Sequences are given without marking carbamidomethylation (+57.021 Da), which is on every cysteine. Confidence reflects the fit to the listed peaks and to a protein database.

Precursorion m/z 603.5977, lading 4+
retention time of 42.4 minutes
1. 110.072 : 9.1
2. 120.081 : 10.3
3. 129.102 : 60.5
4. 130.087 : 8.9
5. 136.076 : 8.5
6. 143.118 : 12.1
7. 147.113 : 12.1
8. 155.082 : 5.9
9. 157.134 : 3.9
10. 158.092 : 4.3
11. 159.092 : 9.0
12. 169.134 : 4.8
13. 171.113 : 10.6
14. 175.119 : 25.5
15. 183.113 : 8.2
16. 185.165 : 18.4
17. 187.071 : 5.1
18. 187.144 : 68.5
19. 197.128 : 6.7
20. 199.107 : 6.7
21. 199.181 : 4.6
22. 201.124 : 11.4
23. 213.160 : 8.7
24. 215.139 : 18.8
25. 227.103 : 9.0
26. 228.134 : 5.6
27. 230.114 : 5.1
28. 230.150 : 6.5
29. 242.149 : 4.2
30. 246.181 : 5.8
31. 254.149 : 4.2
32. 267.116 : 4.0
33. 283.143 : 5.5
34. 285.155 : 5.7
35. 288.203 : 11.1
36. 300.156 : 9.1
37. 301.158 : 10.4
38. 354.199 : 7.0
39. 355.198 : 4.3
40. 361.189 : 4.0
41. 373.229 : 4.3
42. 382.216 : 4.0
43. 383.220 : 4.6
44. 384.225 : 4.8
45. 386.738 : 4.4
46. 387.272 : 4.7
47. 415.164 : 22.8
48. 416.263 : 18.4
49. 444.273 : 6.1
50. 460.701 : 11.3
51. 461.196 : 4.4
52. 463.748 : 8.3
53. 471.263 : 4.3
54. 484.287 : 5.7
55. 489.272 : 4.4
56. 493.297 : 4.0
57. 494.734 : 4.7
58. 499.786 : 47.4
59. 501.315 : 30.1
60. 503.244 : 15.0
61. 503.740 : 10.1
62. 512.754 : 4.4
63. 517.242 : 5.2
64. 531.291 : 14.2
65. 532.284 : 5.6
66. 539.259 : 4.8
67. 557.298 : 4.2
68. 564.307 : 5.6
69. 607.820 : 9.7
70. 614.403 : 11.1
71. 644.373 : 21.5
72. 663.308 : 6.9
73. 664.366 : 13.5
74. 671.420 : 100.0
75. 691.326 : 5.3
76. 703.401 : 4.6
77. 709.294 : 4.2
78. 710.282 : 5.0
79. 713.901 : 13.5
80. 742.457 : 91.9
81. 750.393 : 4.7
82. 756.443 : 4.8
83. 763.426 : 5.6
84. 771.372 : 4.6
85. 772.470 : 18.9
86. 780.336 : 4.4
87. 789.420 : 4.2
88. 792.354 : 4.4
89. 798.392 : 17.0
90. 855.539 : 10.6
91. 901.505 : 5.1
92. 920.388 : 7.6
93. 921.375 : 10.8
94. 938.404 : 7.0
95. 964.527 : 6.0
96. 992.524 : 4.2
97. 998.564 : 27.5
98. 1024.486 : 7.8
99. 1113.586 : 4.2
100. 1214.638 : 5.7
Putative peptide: TKMKLGVQVVITDPEKLDQIR
Conf.: high
Also possible: none
Modifications: none
Error: -0.0 ppm
Species: Homo sapiens
Measured neutral mass: 2410.362 Da
Assigned peaks:
499.786,y8^2
998.564,y8
175.119,y1
644.373,y5
772.470,y6
416.263,y3
531.291,y4
664.366,y11^2
713.901,y12^2
288.203,y2
607.820,y10^2
230.150,b2
285.155,GVQ internal
1214.638,y10
484.287,b9-H2O^2
763.426,y13^2
901.505,y7
384.225,GVQV internal
386.738,y6^2
158.092,y1-NH3
373.229,MKL internal
355.198,PEK internal
1113.586,y9
557.298,y9^2
361.189,b3
493.297,b9^2

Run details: Taxon: Homo sapiens. Protease: trypsin. For these spectra the fragmentation method was HCD.